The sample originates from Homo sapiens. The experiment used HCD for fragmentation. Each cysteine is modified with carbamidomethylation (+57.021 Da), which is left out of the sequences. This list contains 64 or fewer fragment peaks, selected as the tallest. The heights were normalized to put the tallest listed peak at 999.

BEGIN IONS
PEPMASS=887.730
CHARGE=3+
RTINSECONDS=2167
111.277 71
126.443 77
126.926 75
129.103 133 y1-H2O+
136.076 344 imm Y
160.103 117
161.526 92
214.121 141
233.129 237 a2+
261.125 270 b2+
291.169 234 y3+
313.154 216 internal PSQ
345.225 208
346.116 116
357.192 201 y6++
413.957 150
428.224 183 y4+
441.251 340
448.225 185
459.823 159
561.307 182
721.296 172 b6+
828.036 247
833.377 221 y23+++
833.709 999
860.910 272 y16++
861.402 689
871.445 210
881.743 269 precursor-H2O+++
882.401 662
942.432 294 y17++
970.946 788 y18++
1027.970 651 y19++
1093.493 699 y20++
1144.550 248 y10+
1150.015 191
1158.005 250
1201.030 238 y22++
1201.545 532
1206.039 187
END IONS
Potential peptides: {"YPSQMNGYGSSPTFSQTDREHGSK": 0.90}
Formula: C112H165N33O41S
Theoretical neutral mass: 2660.1561 Da
Matched intensity: 49%
Protein: Epidermal growth factor receptor kinase substrate 8 (EPS8, Q12929)
Species: Homo sapiens
Precursor neutral mass: 2660.168 Da